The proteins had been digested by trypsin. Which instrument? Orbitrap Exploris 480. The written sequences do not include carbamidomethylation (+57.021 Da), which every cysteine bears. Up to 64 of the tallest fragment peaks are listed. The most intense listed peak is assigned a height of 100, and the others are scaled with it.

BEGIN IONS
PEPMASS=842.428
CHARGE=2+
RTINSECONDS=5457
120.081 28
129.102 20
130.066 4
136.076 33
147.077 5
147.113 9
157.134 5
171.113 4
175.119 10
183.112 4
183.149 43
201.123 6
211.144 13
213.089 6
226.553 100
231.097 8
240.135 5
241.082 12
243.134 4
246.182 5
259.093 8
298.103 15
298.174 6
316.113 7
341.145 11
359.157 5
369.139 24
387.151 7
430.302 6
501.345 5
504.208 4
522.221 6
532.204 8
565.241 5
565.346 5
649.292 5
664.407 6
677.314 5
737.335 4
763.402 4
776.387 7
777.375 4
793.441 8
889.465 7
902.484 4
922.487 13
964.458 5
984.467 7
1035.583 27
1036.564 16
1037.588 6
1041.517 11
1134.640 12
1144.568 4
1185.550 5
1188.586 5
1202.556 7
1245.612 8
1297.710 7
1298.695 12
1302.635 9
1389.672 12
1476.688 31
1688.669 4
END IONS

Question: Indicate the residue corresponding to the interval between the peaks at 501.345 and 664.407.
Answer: The gap equals 163.062 and corresponds to tyrosine (Y), which has a residue mass of 163.063.

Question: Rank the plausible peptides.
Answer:
  EEGAYVLEEYAAIVK: firm, 99%

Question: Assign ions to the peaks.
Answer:
| m/z | ion |
|---|---|
| 129.10 | y1-H2O |
| 136.08 | immonium Y |
| 147.11 | y1 |
| 231.10 | a2 |
| 241.08 | b2-H2O |
| 246.18 | y2 |
| 259.09 | b2 |
| 298.10 | b3-H2O |
| 316.11 | b3 |
| 359.16 | a4 |
| 369.14 | b4-H2O |
| 387.15 | b4 |
| 430.30 | y4 |
| 501.35 | y5 |
| 532.20 | b5-H2O |
| 649.29 | b6 |
| 664.41 | y6 |
| 793.44 | y7 |
| 922.49 | y8 |
| 1035.58 | y9 |
| 1134.64 | y10 |
| 1297.71 | y11 |

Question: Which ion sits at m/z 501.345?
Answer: m/z: 501.345 | Ion: y5 | Description: the last 5 residues (AAIVK), charge 1+

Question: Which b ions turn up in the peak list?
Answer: b2, b3, b4 and b6.

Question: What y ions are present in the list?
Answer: y1, y2, y4, y5, y6, y7, y8, y9, y10 and y11.

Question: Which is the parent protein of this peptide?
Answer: ABC transporter periplasmic binding protein, thiB subfamily (Ferpe_0223, H9UA31), residues 238 to 252.